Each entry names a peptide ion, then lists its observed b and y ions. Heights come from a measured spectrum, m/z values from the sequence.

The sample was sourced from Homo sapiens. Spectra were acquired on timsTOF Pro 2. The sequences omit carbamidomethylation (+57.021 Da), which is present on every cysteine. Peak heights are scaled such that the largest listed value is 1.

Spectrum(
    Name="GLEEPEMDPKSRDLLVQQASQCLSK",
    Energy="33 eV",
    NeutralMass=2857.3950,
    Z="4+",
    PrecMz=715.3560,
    peaks=[(300.155, 0.35, "b3"), (429.198, 0.65, "b4"), (507.260, 0.36, "y4"), (525.256, 0.66, "y9^2+"), (635.318, 0.62, "y5"), (722.350, 0.74, "y6"), (793.387, 0.87, "y7"), (823.438, 0.52, "y14^2+"), (901.361, 0.48, "b8"), (905.456, 0.44, "b16^2+"), (921.446, 0.34, "y8"), (969.485, 0.46, "b17^2+"), (979.528, 1.00, "y17^2+"), (1049.504, 0.71, "y9"), (1148.573, 0.85, "y10"), (1167.083, 0.63, "y20^2+"), (1215.609, 0.68, "y21^2+")]
)

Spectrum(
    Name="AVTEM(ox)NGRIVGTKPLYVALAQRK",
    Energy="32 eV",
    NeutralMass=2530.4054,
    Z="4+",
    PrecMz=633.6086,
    peaks=[(343.719, 1.00, "y6^2+"), (502.310, 0.64, "y4"), (579.853, 0.52, "y10^2+"), (615.394, 0.80, "y5"), (643.901, 0.65, "y11^2+"), (686.431, 0.61, "y6"), (785.499, 0.15, "y7"), (948.562, 0.46, "y8"), (1061.647, 0.58, "y9"), (1066.112, 0.48, "y19^2+"), (1158.699, 0.63, "y10")]
)

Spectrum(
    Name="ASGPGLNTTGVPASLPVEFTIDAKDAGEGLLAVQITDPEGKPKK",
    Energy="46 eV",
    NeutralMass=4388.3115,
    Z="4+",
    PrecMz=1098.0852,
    peaks=[(483.256, 0.69, "b6"), (557.377, 1.00, "y5"), (597.299, 0.81, "b7"), (762.443, 0.47, "y14^2+"), (783.472, 0.86, "y7"), (898.499, 0.38, "y8"), (940.528, 0.65, "y18^2+"), (955.484, 0.71, "b11"), (1190.640, 0.59, "y23^2+"), (1519.812, 0.51, "b17")]
)

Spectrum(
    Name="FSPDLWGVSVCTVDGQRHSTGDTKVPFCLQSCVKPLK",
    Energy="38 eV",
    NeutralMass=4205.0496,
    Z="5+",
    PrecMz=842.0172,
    peaks=[(235.108, 0.71, "b2"), (357.250, 1.00, "y3"), (447.187, 0.72, "b4"), (485.345, 0.94, "y4"), (560.271, 0.66, "b5"), (690.362, 0.71, "y11^2+"), (738.889, 0.46, "y12^2+"), (746.351, 0.33, "b6"), (803.372, 0.61, "b7"), (831.476, 0.61, "y7"), (902.441, 0.60, "b8"), (959.534, 0.09, "y8"), (989.473, 0.28, "b9"), (1072.618, 0.31, "y9"), (1115.521, 0.54, "b20^2+"), (1151.588, 0.69, "y20^2+"), (1229.638, 0.41, "y21^2+"), (1476.770, 0.38, "y12")]
)